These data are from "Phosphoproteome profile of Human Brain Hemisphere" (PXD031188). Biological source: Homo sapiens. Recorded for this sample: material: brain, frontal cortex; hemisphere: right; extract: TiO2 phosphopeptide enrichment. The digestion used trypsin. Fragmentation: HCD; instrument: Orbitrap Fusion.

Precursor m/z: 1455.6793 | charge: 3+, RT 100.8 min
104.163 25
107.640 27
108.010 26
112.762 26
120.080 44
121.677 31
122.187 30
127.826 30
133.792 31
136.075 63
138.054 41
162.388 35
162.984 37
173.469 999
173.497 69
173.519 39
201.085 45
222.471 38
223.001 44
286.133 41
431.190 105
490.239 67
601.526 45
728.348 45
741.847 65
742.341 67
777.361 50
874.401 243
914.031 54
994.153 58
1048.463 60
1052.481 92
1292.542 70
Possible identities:
#1 VADEAFYKQPFADVIGYVAAEEAFVNDIDESSPGTEWER: 60%
Explained peaks: 120.080 (imm. F), 136.075 (imm. Y), 431.190 (int(PFAD)), 490.239 (y3), 741.847 (b13++), 777.361 (y6), 874.401 (y7), 1048.463 (y9), 1292.542 (y11)